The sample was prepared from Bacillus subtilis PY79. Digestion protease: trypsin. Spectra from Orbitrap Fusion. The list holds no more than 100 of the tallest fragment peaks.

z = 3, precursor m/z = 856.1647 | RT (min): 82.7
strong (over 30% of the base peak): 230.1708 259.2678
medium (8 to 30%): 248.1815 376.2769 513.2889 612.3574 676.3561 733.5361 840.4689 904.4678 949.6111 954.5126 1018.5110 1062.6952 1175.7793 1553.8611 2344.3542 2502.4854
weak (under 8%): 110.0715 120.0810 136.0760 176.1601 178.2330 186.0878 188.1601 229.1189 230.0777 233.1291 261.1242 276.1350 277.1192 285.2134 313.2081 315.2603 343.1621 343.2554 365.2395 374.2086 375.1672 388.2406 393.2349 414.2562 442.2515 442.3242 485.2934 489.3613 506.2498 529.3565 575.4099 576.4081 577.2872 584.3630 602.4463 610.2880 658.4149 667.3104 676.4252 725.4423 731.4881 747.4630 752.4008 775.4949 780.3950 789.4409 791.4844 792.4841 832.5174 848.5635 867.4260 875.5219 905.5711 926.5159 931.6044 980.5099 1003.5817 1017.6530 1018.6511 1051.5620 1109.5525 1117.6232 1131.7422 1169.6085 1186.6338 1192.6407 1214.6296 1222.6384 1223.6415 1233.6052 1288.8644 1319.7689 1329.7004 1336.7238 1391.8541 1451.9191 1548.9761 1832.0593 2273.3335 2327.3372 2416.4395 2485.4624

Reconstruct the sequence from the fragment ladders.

From precursor m/z 856.1647 and charge 3+, the neutral mass comes to 2565.472 Da.

The y series goes from the C-terminus, and its starting value is water plus a proton (19.018):
y1 376.2769: +357.2591 = K(+229.16)
y2 733.5361: +357.2592 = K(+229.16)
y3 848.5635: +115.0274 = D
y4 949.6111: +101.0476 = T
y5 1062.6952: +113.0841 = L/I
y6 1175.7793: +113.0841 = L/I
y7 1288.8644: +113.0851 = L/I
y8 1451.9191: +163.0547 = Y
y9 1548.9761: +97.0570 = P
Subtract the last y ion from the whole peptide (MH+): 1017.50 = a gap, left open

The b series goes from the N-terminus, and its starting value is a proton (1.007):
b2 506.2498: +505.2425 = a gap that may be E + M(+15.99), after taking off the terminal +229.16 (this step gives no order)
b3 577.2872: +71.0374 = A
b4 676.3561: +99.0689 = V
b5 789.4409: +113.0848 = L/I
b6 904.4678: +115.0269 = D
b7 1018.5110: +114.0432 = N

The steps fix [gap 505.2425]AVLDNPYLLLTDK[TMT6plex]K[TMT6plex], where a mass stands for residues that they leave open. I and L are not distinguished.

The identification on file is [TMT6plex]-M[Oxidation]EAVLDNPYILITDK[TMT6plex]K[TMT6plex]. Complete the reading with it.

- [TMT6plex]-M[Oxidation]E: calculated 505.241, observed 505.2425
Calculated mass 2565.470 Da; observed 2565.472 Da.

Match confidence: 0.99
Peak assignments:
* 230.1708 = whole tag
* 733.5361 = y2
* 954.5126 = b7-CH4SO
* 1018.5110 = b7
* 1175.7793 = y6
* 949.6111 = y4
* 1062.6952 = y5
* 840.4689 = b6-CH4SO
* 612.3574 = b4-CH4SO
* 376.2769 = y1
* 676.3561 = b4
* 513.2889 = b3-CH4SO
* 904.4678 = b6
* 1548.9761 = y9
* 725.4423 = b5-CH4SO
* 1288.8644 = y7
* 848.5635 = y3
* 577.2872 = b3
* 789.4409 = b5
* 442.2515 = b2-CH4SO
* 343.1621 = int(LDN)
* 1051.5620 = b8-CH4SO
* 931.6044 = y4-H2O
* 374.2086 = int(PYI)
* 506.2498 = b2
* 1214.6296 = b9-CH4SO
* 136.0760 = immonium Y
* 1451.9191 = y8
* 375.1672 = int(NPY)
Likely interfering peptide: [TMT6plex]-YGC[Carbamidomethyl]GLSIELLK[TMT6plex] (2+, m/z 856.00): y2 489.3613, y3 602.4463, b3 610.2880, b4 667.3104, y4 731.4881, b5 780.3950, b6 867.4260, b7 980.5099, b8 1109.5525, b9 1222.6384